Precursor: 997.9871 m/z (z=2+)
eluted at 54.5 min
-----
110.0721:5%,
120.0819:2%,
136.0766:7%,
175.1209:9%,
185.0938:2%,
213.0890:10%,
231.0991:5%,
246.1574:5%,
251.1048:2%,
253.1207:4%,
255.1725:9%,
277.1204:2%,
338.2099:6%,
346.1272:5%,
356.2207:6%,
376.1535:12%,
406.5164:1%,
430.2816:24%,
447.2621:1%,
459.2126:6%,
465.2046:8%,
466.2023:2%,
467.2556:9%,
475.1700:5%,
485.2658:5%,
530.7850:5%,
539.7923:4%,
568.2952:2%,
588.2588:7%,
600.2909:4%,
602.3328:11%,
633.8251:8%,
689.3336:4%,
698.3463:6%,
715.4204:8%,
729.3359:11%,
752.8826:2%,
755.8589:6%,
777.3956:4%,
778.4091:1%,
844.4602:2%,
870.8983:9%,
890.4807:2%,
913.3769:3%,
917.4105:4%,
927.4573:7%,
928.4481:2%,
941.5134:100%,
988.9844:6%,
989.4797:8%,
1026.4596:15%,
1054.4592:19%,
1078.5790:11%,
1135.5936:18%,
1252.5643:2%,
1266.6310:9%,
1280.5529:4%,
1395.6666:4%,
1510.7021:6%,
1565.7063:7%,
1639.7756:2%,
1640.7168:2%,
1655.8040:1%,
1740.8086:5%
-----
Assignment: (+42.01)-VLTEDEMGHPEIGDAIAR (confident)
Modified residues: acetylation on the N-terminus | Formula: C84H135N23O31S | Calculated monoisotopic mass: 1993.9415 Da | Precursor mass error: +9.1 ppm | Taxon: Homo sapiens | Observed mass: 1993.960 Da | Stretches of unproven order: G13-D14, A15-I16
Fragment ions:
- H immonium, 110.0721
- y1+, 175.1209
- int(TE-H2O), 213.0890
- int(TE), 231.0991
- y2+, 246.1574
- b2+, 255.1725
- b3-H2O+, 338.2099
- int(TED), 346.1272
- b3+, 356.2207
- y4+, 430.2816
- int(LTED), 459.2126
- b4-H2O+, 467.2556
- int(TEDE), 475.1700
- b4+, 485.2658
- y10-H2O++, 530.7850
- y10++, 539.7923
- y11++, 568.2952
- b5+, 600.2909
- y6+, 602.3328
- y12++, 633.8251
- y13-H2O++, 689.3336
- y13++, 698.3463
- y7+, 715.4204
- b6+, 729.3359
- y14++, 755.8589
- y8+, 844.4602
- y16++, 870.8983
- b8+, 917.4105
- y17++, 927.4573
- y9+, 941.5134
- precursor-H2O++, 988.9844
- precursor-NH3++, 989.4797
- a9+, 1026.4596
- b9+, 1054.4592
- y10+, 1078.5790
- y11+, 1135.5936
- a11+, 1252.5643
- y12+, 1266.6310
- b11+, 1280.5529
- y13+, 1395.6666
- y14+, 1510.7021
- b14+, 1565.7063
- y15+, 1639.7756
- y16+, 1740.8086

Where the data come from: The sample was taken from Homo sapiens. Proteolysis: trypsin. Fragmentation | HCD.